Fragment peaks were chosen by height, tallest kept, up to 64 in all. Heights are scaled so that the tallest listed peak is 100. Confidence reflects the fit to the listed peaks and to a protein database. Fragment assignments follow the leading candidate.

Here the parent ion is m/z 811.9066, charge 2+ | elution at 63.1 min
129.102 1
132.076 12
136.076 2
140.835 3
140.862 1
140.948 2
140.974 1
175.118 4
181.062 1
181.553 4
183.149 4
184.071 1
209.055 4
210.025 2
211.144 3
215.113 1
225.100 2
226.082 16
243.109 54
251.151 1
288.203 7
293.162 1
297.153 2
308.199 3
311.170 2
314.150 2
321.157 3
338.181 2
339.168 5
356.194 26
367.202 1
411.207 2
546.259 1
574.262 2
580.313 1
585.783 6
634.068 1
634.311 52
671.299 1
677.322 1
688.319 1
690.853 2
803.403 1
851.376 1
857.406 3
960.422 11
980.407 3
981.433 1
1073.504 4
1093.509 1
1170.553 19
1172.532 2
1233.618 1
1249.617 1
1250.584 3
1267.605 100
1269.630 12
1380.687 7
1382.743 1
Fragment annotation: {"175.12": "y1", "288.20": "y2", "580.31": "y4", "857.41": "y6", "960.42": "y7", "1073.50": "y8", "1170.55": "y9", "585.78": "y9^2+", "1267.61": "y10", "634.31": "y10^2+", "1380.69": "y11", "690.85": "y11^2+", "243.11": "b2", "356.19": "b3", "677.32": "y5-NH3", "1249.62": "y10-H2O", "1250.58": "y10-NH3", "225.10": "b2-H2O", "226.08": "b2-NH3", "338.18": "b3-H2O", "339.17": "b3-NH3", "215.11": "a2", "803.40": "p-NH3^2+", "183.15": "int(LP-CO)", "211.14": "int(LP)", "314.15": "int(PIC)", "411.21": "int(PPIC)", "136.08": "immonium Y"}
Shortlist: {"NQLPPICYNYEIR": "99%"}
Mods: none; Precursor mass error: +3.9 ppm; Share of listed intensity explained: 82%; Protein's organism: Homo sapiens; Measured neutral mass: 1621.799 Da; Residues whose order the peaks leave open: N1-Q2, Y8-N9, Y10-E11

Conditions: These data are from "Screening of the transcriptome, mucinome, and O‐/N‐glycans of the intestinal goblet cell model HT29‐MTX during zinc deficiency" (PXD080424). In terms of species, the sample is from Homo sapiens. Peptides were generated by digestion with trypsin. How were the spectra acquired? On Orbitrap Eclipse, using HCD.